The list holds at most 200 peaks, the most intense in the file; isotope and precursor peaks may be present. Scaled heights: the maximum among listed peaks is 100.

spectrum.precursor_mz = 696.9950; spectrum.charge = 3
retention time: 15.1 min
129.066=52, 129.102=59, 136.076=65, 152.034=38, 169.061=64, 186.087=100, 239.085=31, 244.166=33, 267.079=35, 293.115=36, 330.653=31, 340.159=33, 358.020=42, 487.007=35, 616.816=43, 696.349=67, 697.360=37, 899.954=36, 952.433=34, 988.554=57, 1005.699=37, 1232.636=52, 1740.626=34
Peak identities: 244.166 y2 +PK, 988.554 y9, 1232.636 y11 +DE, 616.816 y11(2+), 952.433 y16(2+), 186.087 b2 +GQ, 129.102 y1-H2O, 169.061 b2-NH3, 239.085 int. YC-CO, 267.079 int. YC, 293.115 int. YE, 136.076 Y immonium
Proposed sequence: GQYCYELDETAVRPGYPK (low, 60%)
Neutral mass: 2087.963 Da

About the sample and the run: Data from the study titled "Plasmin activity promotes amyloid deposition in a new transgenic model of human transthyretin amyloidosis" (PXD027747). The sample is from Mus musculus. Digestion enzyme: trypsin. Acquisition: HCD on Q Exactive.